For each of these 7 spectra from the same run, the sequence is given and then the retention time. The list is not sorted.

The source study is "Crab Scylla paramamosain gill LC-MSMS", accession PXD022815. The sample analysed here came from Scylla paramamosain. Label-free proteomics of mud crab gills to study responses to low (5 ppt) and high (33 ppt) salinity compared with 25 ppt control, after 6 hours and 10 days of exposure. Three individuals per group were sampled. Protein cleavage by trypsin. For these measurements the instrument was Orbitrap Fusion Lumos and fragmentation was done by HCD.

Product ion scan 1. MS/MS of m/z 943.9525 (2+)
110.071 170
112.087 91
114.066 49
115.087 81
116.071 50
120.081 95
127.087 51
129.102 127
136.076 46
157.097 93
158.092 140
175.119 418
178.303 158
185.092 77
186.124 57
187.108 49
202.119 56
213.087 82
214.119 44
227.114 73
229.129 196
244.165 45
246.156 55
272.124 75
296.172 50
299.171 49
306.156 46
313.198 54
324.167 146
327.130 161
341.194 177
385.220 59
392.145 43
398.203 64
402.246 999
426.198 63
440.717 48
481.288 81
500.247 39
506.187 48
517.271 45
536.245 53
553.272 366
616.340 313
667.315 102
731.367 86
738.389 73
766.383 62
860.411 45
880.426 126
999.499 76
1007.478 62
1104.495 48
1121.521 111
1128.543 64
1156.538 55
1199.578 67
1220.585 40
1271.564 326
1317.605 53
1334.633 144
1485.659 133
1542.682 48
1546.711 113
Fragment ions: 402.246 [y4]; 175.119 [y1]; 553.272 [b5]; 1271.564 [b11]; 616.340 [y6]; 229.129 [y2-NH3]; 341.194 [b3]; 327.130 [internal PDN]; 324.167 [b3-NH3]; 1334.633 [y12]; 158.092 [y1-NH3]; 1485.659 [b13]; 880.426 [b8]; 1546.711 [y14]; 1121.521 [y10]; 667.315 [b6]; 120.081 [F immonium]; 157.097 [a2]; 112.087 [R-NH3 immonium]; 731.367 [y7]; 213.087 [internal PD]; 185.092 [b2]; 272.124 [internal VDG]; 738.389 [a7]; 1128.543 [a10]; 426.198 [internal PDNV]; 766.383 [b7]; 1007.478 [y9]; 385.220 [y4-NH3]; 186.124 [internal NV-CO]; 1156.538 [b10]; 246.156 [y2]; 313.198 [a3]; 536.245 [b5-NH3]; 1317.605 [y12-NH3]; 1542.682 [b14]; 440.717 [b8 2+]; 506.187 [internal NFED]; 1104.495 [y10-NH3]; 860.411 [y8]; 517.271 [y5]; 214.119 [internal NV]; 392.145 [internal FED]; 1220.585 [y11]; 500.247 [y5-NH3]
Suggested sequence: PSRPDNVNFEDVDGVAR
Reliability: 99%
Retention time: 26.3 min

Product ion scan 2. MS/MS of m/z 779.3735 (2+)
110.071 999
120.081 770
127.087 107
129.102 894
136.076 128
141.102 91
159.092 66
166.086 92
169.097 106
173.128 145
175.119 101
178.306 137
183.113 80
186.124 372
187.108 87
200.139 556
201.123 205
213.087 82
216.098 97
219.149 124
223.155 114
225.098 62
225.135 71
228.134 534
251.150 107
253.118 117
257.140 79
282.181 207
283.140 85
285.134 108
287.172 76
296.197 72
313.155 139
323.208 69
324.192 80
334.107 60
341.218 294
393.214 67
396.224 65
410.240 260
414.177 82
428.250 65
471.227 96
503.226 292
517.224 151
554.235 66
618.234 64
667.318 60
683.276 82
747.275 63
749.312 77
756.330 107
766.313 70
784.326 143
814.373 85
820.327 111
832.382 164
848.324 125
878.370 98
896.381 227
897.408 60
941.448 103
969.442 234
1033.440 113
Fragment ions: 110.071 [H immonium]; 120.081 [F immonium]; 186.124 [b2]; 969.442 [b9-CH4SO]; 896.381 [b8]; 832.382 [b8-CH4SO]; 517.224 [b9 2+]; 313.155 [y2]; 1033.440 [b9]; 169.097 [b2-NH3]; 878.370 [b8-H2O]; 166.086 [y1]; 414.177 [internal EFH]; 749.312 [b7]; 287.172 [b3]; 334.107 [internal EGM[Oxidation]]
Suggested sequence: GKTEGM[Oxidation]EFHIVFF
Reliability: 99%
Retention time: 46.7 min

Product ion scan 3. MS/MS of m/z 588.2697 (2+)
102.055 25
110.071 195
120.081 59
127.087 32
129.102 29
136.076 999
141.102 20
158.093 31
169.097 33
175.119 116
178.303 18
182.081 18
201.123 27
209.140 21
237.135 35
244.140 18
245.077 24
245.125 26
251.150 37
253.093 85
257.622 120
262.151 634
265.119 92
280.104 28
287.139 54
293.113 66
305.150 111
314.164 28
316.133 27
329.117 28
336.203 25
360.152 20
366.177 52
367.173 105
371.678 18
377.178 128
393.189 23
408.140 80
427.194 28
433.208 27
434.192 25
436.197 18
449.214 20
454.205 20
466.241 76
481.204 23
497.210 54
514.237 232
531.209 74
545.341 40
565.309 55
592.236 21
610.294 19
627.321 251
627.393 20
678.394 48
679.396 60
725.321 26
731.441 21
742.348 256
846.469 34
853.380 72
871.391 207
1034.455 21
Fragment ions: 136.076 [Y immonium]; 262.151 [y2]; 742.348 [y6]; 627.321 [y5]; 514.237 [y4]; 871.391 [y7]; 110.071 [H immonium]; 377.178 [y3]; 257.622 [y4 2+]; 175.119 [y1]; 305.150 [b2]; 265.119 [internal YE-CO]; 253.093 [internal HD]; 408.140 [internal YED]; 531.209 [b4-H2O]; 853.380 [y7-H2O]; 293.113 [internal YE]; 287.139 [b2-H2O]; 497.210 [y4-NH3]; 366.177 [internal DIH]; 251.150 [internal IH]; 158.093 [y1-NH3]; 314.164 [y5 2+]; 427.194 [y7-H2O 2+]; 245.125 [y2-NH3]; 725.321 [y6-NH3]; 102.055 [E immonium]; 434.192 [b3]; 245.077 [internal ED]; 481.204 [internal DIHD]; 1034.455 [y8]; 360.152 [y3-NH3]; 610.294 [y5-NH3]; 371.678 [y6 2+]; 244.140 [y2-H2O]; 436.197 [y7 2+]
Suggested sequence: [Formyl]-IYEDIHDSR
Reliability: 90%
Retention time: 25.7 min

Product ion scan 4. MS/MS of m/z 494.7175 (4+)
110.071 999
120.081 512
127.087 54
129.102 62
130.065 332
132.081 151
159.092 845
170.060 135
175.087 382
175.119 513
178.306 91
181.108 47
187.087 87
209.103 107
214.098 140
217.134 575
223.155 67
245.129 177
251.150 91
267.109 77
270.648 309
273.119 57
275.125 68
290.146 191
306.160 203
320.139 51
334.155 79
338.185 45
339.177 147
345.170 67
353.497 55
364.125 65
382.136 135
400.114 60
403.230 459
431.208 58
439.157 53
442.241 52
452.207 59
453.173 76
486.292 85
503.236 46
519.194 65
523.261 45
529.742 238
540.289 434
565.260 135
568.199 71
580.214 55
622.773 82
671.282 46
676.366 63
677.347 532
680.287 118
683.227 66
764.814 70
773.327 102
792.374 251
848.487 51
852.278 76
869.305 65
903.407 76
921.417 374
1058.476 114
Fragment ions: 110.071 [H immonium]; 159.092 [W immonium]; 217.134 [a2]; 677.347 [y5]; 175.119 [y1]; 120.081 [F immonium]; 403.230 [y3]; 540.289 [y4]; 921.417 [y7]; 270.648 [y4 2+]; 792.374 [y6]; 529.742 [y8 2+]; 306.160 [internal FW-CO]; 290.146 [y2]; 245.129 [b2]; 339.177 [y5 2+]; 382.136 [internal HED]; 565.260 [y9 2+]; 680.287 [y11 2+]; 1058.476 [y8]; 209.103 [internal AH]; 773.327 [y12 2+]; 251.150 [internal HI]; 622.773 [y10 2+]; 334.155 [internal FW]; 267.109 [internal HE]; 453.173 [internal DAHE]; 903.407 [y7-H2O]; 764.814 [y12-NH3 2+]; 275.125 [internal HH]; 223.155 [internal HI-CO]; 519.194 [internal HEDH]; 364.125 [internal HED-H2O]; 452.207 [y7-H2O 2+]; 431.208 [b3]; 273.119 [y2-NH3]; 353.497 [y8 3+]; 439.157 [internal DDAH]; 181.108 [internal AH-CO]; 503.236 [internal DHHI]; 671.282 [y11-H2O 2+]; 523.261 [y4-NH3]
Suggested sequence: PFWWDDAHEDHHIDR
Reliability: 99%
Retention time: 41.3 min

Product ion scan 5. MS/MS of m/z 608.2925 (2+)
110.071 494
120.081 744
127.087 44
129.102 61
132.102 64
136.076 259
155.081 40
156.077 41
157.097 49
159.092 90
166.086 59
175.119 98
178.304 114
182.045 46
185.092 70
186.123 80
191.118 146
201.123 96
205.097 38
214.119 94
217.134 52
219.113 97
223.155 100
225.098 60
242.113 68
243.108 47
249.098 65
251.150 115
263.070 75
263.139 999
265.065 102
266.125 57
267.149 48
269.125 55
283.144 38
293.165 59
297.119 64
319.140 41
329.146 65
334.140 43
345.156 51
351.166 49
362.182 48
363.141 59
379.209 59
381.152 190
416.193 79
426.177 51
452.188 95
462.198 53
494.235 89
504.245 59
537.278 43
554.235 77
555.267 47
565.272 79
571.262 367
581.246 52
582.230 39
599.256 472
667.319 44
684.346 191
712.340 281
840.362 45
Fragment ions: 263.139 [y2]; 120.081 [F immonium]; 110.071 [H immonium]; 599.256 [b5]; 571.262 [a5]; 712.340 [b6]; 684.346 [a6]; 381.152 [internal DQH]; 191.118 [a2]; 251.150 [internal HI]; 223.155 [internal HI-CO]; 219.113 [b2]; 452.188 [internal ADQH]; 494.235 [internal DQHI]; 185.092 [internal SP]; 242.113 [internal PGS]; 379.209 [internal QHI]; 166.086 [y1]; 504.245 [y5]; 266.125 [internal QH]; 462.198 [b4]; 581.246 [b5-H2O]; 157.097 [internal SP-CO]; 127.087 [internal PG-CO]; 334.140 [b3]; 155.081 [internal PG]; 582.230 [b5-NH3]
Suggested sequence: FADQHIPGSPF
Reliability: 99%
Retention time: 40.3 min

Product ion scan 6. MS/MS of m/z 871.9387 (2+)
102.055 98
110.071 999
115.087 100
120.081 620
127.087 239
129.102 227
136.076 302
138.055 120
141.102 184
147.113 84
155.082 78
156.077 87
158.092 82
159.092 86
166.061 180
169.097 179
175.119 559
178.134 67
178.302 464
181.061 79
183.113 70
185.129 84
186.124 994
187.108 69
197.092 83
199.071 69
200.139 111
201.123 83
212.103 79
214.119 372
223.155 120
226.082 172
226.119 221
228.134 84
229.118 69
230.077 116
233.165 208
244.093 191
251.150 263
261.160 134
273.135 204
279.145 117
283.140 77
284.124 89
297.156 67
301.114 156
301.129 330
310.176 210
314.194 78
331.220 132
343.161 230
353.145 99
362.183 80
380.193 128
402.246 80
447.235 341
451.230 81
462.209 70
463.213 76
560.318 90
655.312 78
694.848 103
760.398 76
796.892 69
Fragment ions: 110.071 [H immonium]; 186.124 [a2]; 214.119 [b2]; 447.235 [y3]; 136.076 [Y immonium]; 343.161 [b3]; 129.102 [y1-H2O]; 310.176 [y2]; 301.114 [internal NDA]; 380.193 [internal EIH]; 102.055 [E immonium]; 560.318 [y4]; 147.113 [y1]; 197.092 [b2-NH3]; 451.230 [internal AEIH]; 362.183 [internal EIH-H2O]; 760.398 [y6]
Suggested sequence: NVENINDALAEIHYK
Reliability: 99%
Retention time: 39.1 min

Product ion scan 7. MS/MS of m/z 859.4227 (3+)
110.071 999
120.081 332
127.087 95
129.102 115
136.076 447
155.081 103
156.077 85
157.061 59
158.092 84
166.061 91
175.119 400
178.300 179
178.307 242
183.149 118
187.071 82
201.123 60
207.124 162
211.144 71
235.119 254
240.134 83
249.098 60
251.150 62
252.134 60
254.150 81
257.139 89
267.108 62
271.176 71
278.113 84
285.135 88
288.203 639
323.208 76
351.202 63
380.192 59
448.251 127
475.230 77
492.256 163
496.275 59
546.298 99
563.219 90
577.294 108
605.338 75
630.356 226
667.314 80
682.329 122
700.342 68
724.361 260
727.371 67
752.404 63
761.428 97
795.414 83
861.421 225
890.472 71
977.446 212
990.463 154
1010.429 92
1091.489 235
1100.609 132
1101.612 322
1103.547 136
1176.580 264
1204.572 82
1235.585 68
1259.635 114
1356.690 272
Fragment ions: 110.071 [H immonium]; 175.119 [y1]; 120.081 [F immonium]; 1356.690 [y12]; 724.361 [y6]; 861.421 [y7]; 990.463 [y8]; 1103.547 [y9]; 448.251 [y4]; 682.329 [internal PHGKFD]; 1259.635 [y11]; 577.294 [y5]; 1010.429 [b9]; 563.219 [b5]; 158.092 [y1-NH3]; 254.150 [internal PGV]; 727.371 [y13 2+]; 351.202 [internal PPGV]; 252.134 [internal PPG]; 380.192 [internal LEH]; 157.061 [b1]; 496.275 [internal PGVLE]
Suggested sequence: [Formyl]-QGDPHGKFDLPPGVLEHFETATR
Reliability: 85%
Retention time: 45.4 min